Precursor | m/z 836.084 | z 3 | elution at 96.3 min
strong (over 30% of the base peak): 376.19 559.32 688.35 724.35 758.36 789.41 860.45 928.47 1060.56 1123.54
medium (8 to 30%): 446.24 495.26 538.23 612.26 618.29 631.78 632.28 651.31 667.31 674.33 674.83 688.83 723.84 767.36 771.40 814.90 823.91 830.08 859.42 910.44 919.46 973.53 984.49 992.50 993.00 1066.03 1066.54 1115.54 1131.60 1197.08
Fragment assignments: nothing assigned
Putative IDs: not identified
Precursor neutral mass: 2505.230 Da

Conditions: organism=Adineta vaga. Conditions of this sample: material: whole animal soluble protein extract. Digestion enzyme: trypsin. The experiment used timsTOF Pro as its mass spectrometer.